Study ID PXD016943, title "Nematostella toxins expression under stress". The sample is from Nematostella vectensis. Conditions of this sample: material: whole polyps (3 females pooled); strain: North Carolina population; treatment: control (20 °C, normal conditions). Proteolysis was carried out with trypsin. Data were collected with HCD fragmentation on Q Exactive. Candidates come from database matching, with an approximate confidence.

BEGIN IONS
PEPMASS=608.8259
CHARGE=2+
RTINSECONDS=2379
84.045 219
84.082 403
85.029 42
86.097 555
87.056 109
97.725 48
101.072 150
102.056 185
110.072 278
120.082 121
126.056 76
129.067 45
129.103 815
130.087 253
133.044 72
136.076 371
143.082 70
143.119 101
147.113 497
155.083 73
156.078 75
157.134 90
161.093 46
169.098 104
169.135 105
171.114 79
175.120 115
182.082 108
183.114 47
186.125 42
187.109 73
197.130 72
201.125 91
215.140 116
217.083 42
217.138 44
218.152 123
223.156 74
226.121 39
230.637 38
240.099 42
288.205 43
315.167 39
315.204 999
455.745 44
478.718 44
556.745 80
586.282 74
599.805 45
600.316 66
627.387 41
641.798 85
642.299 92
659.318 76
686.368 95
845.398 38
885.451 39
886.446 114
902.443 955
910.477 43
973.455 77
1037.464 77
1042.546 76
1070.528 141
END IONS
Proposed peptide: RVMLGETDPAK 0.60; else something unlisted 0.40
Neutral mass: 1215.637 Da
Fragment annotation: 84.045 E-H2O immonium, 84.082 K-NH3 immonium, 86.097 L/I immonium, 102.056 E immonium, 129.103 y1-H2O, 130.087 y1-NH3, 143.119 LG-CO internal, 147.113 y1, 169.098 PA internal, 171.114 LG internal, 201.125 y2-NH3, 217.083 TD internal, 218.152 y2, 315.204 y3, 600.316 precursor-NH3++, 686.368 b6, 902.443 b8, 1070.528 b10